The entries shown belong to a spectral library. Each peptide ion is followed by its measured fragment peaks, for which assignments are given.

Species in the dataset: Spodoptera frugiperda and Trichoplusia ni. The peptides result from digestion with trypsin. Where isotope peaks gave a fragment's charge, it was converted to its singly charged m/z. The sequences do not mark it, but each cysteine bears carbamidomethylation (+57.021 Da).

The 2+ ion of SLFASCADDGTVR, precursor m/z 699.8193
<pre>
120.081 / 0.29 <immonium F>
129.103 / 0.04
147.387 / 0.05
147.424 / 0.05
173.129 / 0.33 <a2>
175.119 / 0.09 <y1>
184.648 / 0.05
201.124 / 0.29 <b2>
219.112 / 0.06 <internal FA>
240.085 / 0.04
341.421 / 0.05
348.194 / 0.24 <b3>
432.257 / 0.18 <y4>
461.945 / 0.05
547.281 / 0.08 <y5>
733.353 / 0.22 <y7>
893.379 / 0.31 <y8>
980.409 / 1.00 <y9>
1051.450 / 0.43 <y10>
1198.525 / 0.27 <y11>
</pre>
Chance of being right: 0.99